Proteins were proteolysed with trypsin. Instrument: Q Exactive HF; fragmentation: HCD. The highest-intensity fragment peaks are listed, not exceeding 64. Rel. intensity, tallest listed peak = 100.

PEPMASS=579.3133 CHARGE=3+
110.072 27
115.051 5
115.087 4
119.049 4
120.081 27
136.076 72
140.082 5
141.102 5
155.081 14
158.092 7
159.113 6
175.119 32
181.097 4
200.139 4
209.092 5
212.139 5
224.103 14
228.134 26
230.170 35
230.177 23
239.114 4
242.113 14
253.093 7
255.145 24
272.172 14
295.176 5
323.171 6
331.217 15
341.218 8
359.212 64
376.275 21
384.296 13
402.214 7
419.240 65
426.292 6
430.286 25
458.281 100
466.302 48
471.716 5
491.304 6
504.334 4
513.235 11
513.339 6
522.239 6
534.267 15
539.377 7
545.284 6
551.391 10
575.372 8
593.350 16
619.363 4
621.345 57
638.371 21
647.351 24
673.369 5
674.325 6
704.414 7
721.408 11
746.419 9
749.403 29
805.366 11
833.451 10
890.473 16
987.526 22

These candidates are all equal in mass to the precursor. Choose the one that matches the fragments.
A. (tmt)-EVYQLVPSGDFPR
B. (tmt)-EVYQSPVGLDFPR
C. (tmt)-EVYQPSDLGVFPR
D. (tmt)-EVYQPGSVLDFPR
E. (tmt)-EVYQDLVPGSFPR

Answer D: (tmt)-EVYQPGSVLDFPR. Per candidate, the matched b and y ions number 9 for A, 10 for B, 9 for C, 13 for D and 8 for E.

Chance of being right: 99%
What each peak is: 120.081 is Imm-F, 136.076 is Imm-Y, 155.081 is int PG, 158.092 is y(1)-17, 175.119 is y(1), 224.103 is int PGS-18, 230.170 is intact tag, 242.113 is int PGS, 255.145 is y(2)-17, 272.172 is y(2), 331.217 is a(1), 359.212 is b(1), 402.214 is y(3)-17, 419.240 is y(3), 430.286 is a(2), 458.281 is b(2), 534.267 is y(4), 593.350 is a(3), 621.345 is b(3), 647.351 is y(5), 721.408 is a(4), 746.419 is y(6), 749.403 is b(4), 833.451 is y(7), 890.473 is y(8), 987.526 is y(9)